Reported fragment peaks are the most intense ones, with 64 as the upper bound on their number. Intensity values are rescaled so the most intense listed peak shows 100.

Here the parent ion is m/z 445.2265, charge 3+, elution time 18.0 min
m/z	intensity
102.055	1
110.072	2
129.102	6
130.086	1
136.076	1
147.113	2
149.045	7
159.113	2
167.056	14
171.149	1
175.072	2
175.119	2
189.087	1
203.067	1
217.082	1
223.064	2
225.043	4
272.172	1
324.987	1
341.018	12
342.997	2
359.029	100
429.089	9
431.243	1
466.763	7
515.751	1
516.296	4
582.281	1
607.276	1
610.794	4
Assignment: VVKEDGVM[Oxidation]SPEK
How sure: about even
Competing matches: none
Precursor neutral mass: 1332.658 Da
Peak labels:
102.055,imm. E
129.102,y1-H2O
130.086,y1-NH3
147.113,y1
171.149,a2
607.276,y5

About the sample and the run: The specimen is from Mus musculus. Sample conditions: strain: T. gondii ME49 expressing GFP and luciferase; material: bone marrow-derived dendritic cells; treatment: Toxoplasma gondii infection; time: 2 h post-infection. The proteins were cleaved with trypsin. Instrument used: Q Exactive HF. Fragmentation used: HCD.